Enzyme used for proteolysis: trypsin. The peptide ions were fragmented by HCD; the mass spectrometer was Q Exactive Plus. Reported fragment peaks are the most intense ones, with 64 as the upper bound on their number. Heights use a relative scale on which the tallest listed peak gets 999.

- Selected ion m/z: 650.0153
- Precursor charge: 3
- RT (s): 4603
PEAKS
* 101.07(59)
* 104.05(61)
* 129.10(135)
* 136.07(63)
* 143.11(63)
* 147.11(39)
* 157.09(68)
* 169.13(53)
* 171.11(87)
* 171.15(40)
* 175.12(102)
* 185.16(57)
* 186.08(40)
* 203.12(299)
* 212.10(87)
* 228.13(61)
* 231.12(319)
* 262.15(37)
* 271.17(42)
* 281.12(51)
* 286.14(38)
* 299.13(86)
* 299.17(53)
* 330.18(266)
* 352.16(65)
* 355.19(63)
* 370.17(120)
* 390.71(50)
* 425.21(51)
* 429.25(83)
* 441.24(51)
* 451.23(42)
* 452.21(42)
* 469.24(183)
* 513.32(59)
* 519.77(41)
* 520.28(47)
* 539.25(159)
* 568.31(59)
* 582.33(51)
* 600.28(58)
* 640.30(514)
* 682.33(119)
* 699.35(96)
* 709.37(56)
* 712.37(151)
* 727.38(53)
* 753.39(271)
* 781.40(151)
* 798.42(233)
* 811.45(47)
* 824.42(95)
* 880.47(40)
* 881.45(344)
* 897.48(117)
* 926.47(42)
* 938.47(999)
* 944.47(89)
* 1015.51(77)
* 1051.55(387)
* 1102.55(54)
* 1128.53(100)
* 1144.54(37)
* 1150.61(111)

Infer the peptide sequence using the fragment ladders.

The precursor appears at m/z 650.0153 with charge 3+; its neutral mass is 1947.024 Da.

y fragments, read from the C-terminus, starting with one water and one proton (19.018):
y2 262.15: +243.13 = tentatively D + K, or R + S, order unknown
y3 425.21: +163.06 = Y
y4 539.25: +114.04 = N
y5 640.30: +101.05 = T
y6 753.39: +113.09 = L/I
y7 824.42: +71.03 = A
y8 881.45: +57.03 = G
y9 938.47: +57.02 = G
y10 1051.55: +113.08 = L/I
y11 1150.61: +99.06 = V
How far from the last y ion to MH+? 797.42 = a stretch of undetermined residues

From a start of one proton (1.007), the b ions read from the N-terminal end:
b2 231.12: +230.11 = tentatively M + V, order unknown
b3 330.18: +99.06 = V
b4 429.25: +99.07 = V
b 727.38: +298.13 = a stretch of undetermined residues
b 798.42: +71.04 = A
b 897.48: +99.06 = V

From these steps alone: <230.11>VV<298.13>AVLGGALTNY<243.13>. Read L as L or I.

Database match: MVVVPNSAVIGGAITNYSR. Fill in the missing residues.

The gap of 230.11 is MV, calculated 230.109.
The gap of 298.13 is PNS, calculated 298.128.
The gap of 243.13 is SR, calculated 243.133.
The whole peptide comes to 1947.025 Da, against 1947.024 measured.

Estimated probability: 99%
Marked peaks:
| m/z | ion |
|---|---|
| 104.05 | immonium M |
| 203.12 | a2 |
| 212.10 | int(PN) |
| 231.12 | b2 |
| 262.15 | y2 |
| 330.18 | b3 |
| 370.17 | int(PNSA) |
| 425.21 | y3 |
| 429.25 | b4 |
| 469.24 | int(PNSAV) |
| 539.25 | y4 |
| 640.30 | y5 |
| 709.37 | b7-H2O |
| 727.38 | b7 |
| 753.39 | y6 |
| 798.42 | b8 |
| 824.42 | y7 |
| 881.45 | y8 |
| 897.48 | b9 |
| 938.47 | y9 |
| 1051.55 | y10 |
| 1150.61 | y11 |